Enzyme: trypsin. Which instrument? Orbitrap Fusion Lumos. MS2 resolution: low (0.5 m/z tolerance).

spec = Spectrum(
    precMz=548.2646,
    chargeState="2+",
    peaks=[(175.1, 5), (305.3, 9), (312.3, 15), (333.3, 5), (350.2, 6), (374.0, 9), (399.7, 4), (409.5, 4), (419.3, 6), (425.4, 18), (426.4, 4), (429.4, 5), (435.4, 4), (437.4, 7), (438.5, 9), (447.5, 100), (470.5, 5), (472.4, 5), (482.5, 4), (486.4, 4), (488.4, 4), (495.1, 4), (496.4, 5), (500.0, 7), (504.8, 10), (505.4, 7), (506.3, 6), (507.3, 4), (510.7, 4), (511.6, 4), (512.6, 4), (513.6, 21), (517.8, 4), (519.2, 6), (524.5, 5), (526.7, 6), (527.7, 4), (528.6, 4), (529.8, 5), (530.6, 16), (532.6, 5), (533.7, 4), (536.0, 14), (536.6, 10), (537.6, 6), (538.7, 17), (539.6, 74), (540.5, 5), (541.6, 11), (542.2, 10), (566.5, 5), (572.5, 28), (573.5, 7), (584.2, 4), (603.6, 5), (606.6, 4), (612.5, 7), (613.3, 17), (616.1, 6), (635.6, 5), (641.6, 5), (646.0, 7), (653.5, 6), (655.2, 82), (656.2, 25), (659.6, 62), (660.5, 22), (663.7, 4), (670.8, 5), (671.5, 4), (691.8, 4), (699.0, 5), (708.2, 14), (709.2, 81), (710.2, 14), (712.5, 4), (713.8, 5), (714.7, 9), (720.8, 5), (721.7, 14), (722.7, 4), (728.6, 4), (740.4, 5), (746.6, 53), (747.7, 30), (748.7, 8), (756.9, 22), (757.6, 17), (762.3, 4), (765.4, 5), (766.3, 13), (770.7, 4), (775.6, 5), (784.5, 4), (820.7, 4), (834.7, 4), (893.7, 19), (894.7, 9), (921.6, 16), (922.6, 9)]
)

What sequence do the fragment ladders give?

Precursor (2+) at m/z 548.2646: neutral mass 1094.515 Da.

For the y series, read from the C-terminus and start from water plus a proton (19.018):
y2 312.3: +293.3 = a gap, perhaps H + R
y3 425.4: +113.1 = L/I
y4 572.5: +147.1 = F
y5 659.6: +87.1 = S
y6 746.6: +87.0 = S
y7 893.7: +147.1 = F
From the final y ion to the full peptide (MH+): 201.8 = a gap, perhaps A + M, or C + V, or D + S, or T + T

The b series is read from the N-terminus and starts from a proton (1.007):
b(n) 350.2: +349.2 = a gap, perhaps W + Y
b(n) 437.4: +87.2 = S
b(n) 671.5: +234.1 = unidentified residues
b(n) 784.5: +113.0 = L/I
b(n) 921.6: +137.1 = H
Last b -> MH+ - H2O (whole peptide): 155.9 = R

These singly charged ions give only part of the sequence: [gap 201.8]FSSFLHR. L is written for L/I.

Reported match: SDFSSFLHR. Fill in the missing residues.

SD weighs 202.059, for the gap of 201.8.
Its calculated mass is 1094.515 Da, and the precursor gives 1094.515.

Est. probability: 99%
Assigned peaks:
mz,ion
312.3,y2
425.4,y3
572.5,y4
659.6,y5
746.6,y6
374.0,y6++
893.7,y7
447.5,y7++
350.2,b3
437.4,b4
671.5,b6
784.5,b7
921.6,b8
641.6,y5-H2O
728.6,y6-H2O
419.3,b4-H2O
653.5,b6-H2O
539.6,precursor-H2O++
426.4,y3 M+1
573.5,y4 M+1
660.5,y5 M+1
747.7,y6 M+1
894.7,y7 M+1
922.6,b8 M+1